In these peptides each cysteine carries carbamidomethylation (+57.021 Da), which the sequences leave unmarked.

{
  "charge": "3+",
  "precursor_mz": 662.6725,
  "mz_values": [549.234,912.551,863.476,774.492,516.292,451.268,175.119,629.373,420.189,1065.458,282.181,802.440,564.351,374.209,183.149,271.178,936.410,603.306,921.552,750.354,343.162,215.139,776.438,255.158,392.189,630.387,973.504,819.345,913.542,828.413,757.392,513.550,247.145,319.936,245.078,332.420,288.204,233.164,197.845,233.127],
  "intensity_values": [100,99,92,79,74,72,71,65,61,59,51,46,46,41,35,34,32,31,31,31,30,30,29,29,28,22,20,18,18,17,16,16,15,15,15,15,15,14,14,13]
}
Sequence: VFIM[Oxidation]DQADEFLPLYLR [0.98]
PTMs: oxidation on M4 | Chemical formula: C93H140N20O26S | Monoisotopic mass: 1984.9968 Da | Bonds covered: 9 of 15 | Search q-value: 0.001 | Protein's organism: Pseudomonas aeruginosa | Order not fixed by the main ion series: V1-F2, I3-Q6, A7-D8, L11-P12
Annotated peaks:
175.119: y1
247.145: b2
271.178: y2-17
288.204: y2
374.209: internal-PLY
451.268: y3
564.351: y4
750.354: b6
757.392: b7-64
774.492: y6
921.552: y7
936.410: b8
1065.458: b9

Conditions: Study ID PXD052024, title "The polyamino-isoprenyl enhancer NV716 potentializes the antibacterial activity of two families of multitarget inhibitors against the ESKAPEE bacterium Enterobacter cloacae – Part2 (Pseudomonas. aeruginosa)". The sample analysed here came from Pseudomonas aeruginosa BWHPSA046. The sample: strain: PAO1; material: total cell lysate; extract: streptavidin enrichment of desthiobiotin-clicked proteins. Enzymatic digestion was performed using trypsin. For these measurements the instrument was Q Exactive Plus. Multiply charged fragments may be listed at their singly charged m/z, since the data were charge-deconvoluted.